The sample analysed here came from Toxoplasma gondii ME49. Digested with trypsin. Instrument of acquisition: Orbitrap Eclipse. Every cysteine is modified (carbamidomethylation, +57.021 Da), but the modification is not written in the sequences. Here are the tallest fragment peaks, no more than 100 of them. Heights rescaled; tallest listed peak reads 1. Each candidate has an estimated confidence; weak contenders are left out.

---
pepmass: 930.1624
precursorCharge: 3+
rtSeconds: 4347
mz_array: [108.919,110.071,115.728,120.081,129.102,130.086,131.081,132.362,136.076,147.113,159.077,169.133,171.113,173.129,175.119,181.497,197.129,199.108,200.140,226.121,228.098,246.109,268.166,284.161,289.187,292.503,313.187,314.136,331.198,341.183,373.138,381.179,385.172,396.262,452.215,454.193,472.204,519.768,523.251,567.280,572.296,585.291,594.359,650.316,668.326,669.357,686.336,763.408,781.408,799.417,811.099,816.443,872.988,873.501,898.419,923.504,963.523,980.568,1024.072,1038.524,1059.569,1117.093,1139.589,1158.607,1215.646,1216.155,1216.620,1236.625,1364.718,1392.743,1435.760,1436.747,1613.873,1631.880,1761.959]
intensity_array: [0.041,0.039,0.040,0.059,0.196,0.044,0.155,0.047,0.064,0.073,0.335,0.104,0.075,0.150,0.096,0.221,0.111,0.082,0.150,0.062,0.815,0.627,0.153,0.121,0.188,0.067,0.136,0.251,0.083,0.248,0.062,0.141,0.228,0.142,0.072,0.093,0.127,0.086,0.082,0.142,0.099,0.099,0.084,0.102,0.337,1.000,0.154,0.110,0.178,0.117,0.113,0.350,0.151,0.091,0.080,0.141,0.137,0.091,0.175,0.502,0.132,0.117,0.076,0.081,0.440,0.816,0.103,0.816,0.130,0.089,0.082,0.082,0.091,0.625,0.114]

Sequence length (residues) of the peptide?
A total of 29 residues.

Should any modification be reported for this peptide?
The answer is no.

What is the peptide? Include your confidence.
SASLPTDASLTLPVAKPTPGSQPPADAAK
Probability correct: 99%

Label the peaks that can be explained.
129.102 is y(1)-18; 130.086 is y(1)-17; 131.081 is a(2); 147.113 is y(1); 159.077 is b(2); 169.133 is PV-28 internal; 171.113 is VA internal; 197.129 is PV internal; 199.108 is PT internal; 200.140 is y(2)-18; 226.121 is QP internal; 228.098 is b(3)-18; 246.109 is b(3); 268.166 is PVA internal; 289.187 is y(3); 314.136 is PTD internal; 341.183 is b(4)-18; 381.179 is PPAD internal; 385.172 is PTDA internal; 396.262 is PVAK internal; 452.215 is PPADA internal; 472.204 is PTDAS internal; 519.768 is y(11)^2; 523.251 is PPADAA internal; 585.291 is PTDASL internal; 594.359 is PVAKPT internal; 669.357 is y(7); 816.443 is y(17)^2; 872.988 is y(18)^2; 923.504 is y(19)^2; 1038.524 is y(11); 1158.607 is y(24)-17^2; 1215.646 is y(25)^2; 1216.155 is y(25)^2 isotope; 1236.625 is y(13); 1364.718 is y(14); 1435.760 is y(15); 1613.873 is y(17)-18; 1631.880 is y(17)